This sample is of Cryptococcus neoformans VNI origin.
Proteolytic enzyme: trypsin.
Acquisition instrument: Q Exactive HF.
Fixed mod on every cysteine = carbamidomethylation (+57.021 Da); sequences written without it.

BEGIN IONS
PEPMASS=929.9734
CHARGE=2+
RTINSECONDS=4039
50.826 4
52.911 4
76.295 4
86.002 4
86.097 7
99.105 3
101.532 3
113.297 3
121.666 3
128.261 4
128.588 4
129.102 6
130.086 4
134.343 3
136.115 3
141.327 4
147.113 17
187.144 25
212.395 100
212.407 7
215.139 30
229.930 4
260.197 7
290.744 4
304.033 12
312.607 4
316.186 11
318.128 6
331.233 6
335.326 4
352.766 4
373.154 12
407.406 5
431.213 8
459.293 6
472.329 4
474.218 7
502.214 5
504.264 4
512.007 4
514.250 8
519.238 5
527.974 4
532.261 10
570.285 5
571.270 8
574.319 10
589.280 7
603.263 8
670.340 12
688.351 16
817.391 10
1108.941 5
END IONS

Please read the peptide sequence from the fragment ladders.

Taking the precursor at m/z 929.9734 with its charge of 2+, we get a neutral mass of 1857.932 Da.

The y series is read from the C-terminus and starts from water plus a proton (19.018):
y1 147.113: +128.095 = K
y2 260.197: +113.084 = L/I
y3 331.233: +71.036 = A
y4 459.293: +128.060 = Q
y5 574.319: +115.026 = D
Delta (MH+ - last y): 1284.62 = residues not identified by this step

b series, N-terminal end first, starting from the mass of a proton (1.007):
b2 215.139: +214.132 = possibly L/I + T
b3 316.186: +101.047 = T
b4 431.213: +115.027 = possibly D
b5 532.261: +101.048 = T
b6 589.280: +57.019 = G
b7 688.351: +99.071 = V
b8 817.391: +129.040 = E

Across the two ladders, b 817.391 to the complement of y 574.319: 468.24 = residues not identified by this step

Together the steps give {214.132}T{115.027}TGVE{468.24}DQALK, with each open stretch written as its mass. L stands for leucine or isoleucine, which have the same mass.

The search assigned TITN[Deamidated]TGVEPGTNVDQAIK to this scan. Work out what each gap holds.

The gap of 214.132 is TI, calculated 214.132.
The gap of 115.027 is N[Deamidated], calculated 115.027.
The gap of 468.24 is PGTNV, calculated 468.233.
Whole peptide: calculated 1857.932 Da, measured 1857.932.

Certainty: almost certain
Peak annotations:
imm L/I	86.097
y1-H2O	129.102
y1-NH3	130.086
y1	147.113
a2	187.144
b2	215.139
y2	260.197
b3	316.186
int TN[Deamidated]T	318.128
y3	331.233
b4	431.213
y4	459.293
a5	504.264
b5-H2O	514.250
b5	532.261
b6-H2O	571.270
y5	574.319
b6	589.280
b7-H2O	670.340
b7	688.351
b8	817.391